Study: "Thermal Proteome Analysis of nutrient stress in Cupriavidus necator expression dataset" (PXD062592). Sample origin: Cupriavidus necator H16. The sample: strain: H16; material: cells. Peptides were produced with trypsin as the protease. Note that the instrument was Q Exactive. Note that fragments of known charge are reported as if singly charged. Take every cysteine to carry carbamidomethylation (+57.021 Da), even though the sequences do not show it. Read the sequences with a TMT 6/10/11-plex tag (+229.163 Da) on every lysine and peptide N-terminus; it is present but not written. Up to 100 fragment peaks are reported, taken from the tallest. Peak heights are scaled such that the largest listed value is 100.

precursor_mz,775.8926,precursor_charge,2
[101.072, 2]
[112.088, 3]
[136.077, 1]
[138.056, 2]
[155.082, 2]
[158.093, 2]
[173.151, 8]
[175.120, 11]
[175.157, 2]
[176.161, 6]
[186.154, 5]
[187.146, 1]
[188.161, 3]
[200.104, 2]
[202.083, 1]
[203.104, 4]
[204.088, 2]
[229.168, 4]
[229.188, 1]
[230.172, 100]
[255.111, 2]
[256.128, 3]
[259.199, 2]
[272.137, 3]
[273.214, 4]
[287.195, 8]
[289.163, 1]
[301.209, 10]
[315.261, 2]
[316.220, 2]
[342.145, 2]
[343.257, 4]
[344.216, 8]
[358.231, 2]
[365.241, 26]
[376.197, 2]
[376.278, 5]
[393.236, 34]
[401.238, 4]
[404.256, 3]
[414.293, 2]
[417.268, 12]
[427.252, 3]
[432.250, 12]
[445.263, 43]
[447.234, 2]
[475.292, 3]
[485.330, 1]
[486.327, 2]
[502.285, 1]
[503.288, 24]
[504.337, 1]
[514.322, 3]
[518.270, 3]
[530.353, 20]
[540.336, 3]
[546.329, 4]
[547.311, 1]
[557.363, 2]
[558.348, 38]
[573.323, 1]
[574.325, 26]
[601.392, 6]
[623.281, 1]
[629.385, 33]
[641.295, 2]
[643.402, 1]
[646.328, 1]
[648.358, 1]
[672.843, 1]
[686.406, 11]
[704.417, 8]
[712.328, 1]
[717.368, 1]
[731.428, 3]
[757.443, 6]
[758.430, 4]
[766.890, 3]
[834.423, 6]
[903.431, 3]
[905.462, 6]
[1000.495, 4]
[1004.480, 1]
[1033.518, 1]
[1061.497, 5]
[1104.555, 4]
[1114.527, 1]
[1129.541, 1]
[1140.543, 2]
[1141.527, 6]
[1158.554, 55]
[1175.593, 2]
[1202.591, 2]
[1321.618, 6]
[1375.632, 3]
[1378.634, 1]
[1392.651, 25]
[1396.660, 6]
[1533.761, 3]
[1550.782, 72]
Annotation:
mz,ion
175.120,y1
289.163,y2
376.197,y3
447.234,y4
518.270,y5
646.328,y6
717.368,y7
903.431,y9
1004.480,y10
1061.497,y11
1158.554,y12
393.236,b1
547.311,b3
648.358,b4
834.423,b6
905.462,b7
1033.518,b8
1104.555,b9
1175.593,b10
158.093,y1-NH3
272.137,y2-NH3
1140.543,y12-H2O
1141.527,y12-NH3
365.241,a1
766.890,prec-H2O^2
1550.782,prec
256.128,internal PGT
101.072,immonium Q
112.088,immonium R-NH3
136.077,immonium Y
230.172,tag ion
Sequence: YPGTEGAQAASNR
How sure: 99%
Mods: only the fixed ones
Elemental formula: C62[13C]4H104N19[15N]O23
Calculated monoisotopic mass: 1549.7688 Da
Precursor error: +1.2 ppm
Share of listed intensity explained: 46%
Bond coverage: 11 of 12
Protein: Cell division coordinator CpoB (cpoB, Q0K7W7)
Species: Cupriavidus necator
Residues the ladder does not order: E5-G6